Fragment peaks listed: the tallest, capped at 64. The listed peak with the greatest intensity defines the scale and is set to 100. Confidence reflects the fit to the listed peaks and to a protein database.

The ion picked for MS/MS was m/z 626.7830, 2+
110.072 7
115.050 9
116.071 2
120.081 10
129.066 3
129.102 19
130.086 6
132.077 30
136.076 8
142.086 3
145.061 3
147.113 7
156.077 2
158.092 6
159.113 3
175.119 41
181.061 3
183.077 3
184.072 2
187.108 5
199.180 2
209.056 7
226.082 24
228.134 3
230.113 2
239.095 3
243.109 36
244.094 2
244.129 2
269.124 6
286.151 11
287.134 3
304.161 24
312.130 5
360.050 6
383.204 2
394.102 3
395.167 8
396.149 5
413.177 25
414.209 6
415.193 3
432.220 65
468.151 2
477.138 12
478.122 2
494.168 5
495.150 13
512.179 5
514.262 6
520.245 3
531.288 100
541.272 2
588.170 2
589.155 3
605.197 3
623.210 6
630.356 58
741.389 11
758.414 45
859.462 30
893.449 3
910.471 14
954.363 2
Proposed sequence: NQC[Trioxidation]TQVVQER, strong
Modified residues: trioxidation on C3 | Chemical formula: C47H81N17O21S | Calculated mass: 1251.5514 Da | Mass error: +0.1 ppm | Matched intensity: 68% | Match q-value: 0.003 | Protein: Desmoplakin (DSP, P15924) | Residues: 1803-1812 | Organism: Homo sapiens | Neutral mass: 1251.551 Da
Fragment annotation:
- 531.29: y4
- 432.22: y3
- 630.36: y5
- 758.41: y6
- 175.12: y1
- 243.11: b2
- 859.46: y7
- 304.16: y2
- 226.08: b2-NH3
- 495.15: b4
- 477.14: b4-H2O
- 741.39: y6-NH3
- 286.15: y2-H2O
- 158.09: y1-NH3
- 623.21: b5
- 414.21: y3-H2O
- 514.26: y4-NH3
- 415.19: y3-NH3
- 287.13: y2-NH3
- 228.13: int. QV
- 605.20: b5-H2O
- 394.10: b3
- 230.11: int. TQ
- 478.12: b4-NH3

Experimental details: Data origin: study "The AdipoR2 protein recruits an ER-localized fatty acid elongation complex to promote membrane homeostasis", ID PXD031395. Species listed for the study: Caenorhabditis elegans and Homo sapiens. Recorded for this sample: strain: HEK293; material: cells; genotype: HA::AdipoR2 stable expression; extract: anti-HA immunoprecipitate; method: Q Exactive HF, HCD. Peptides were produced with trypsin as the protease. Tandem mass spectra were obtained by HCD.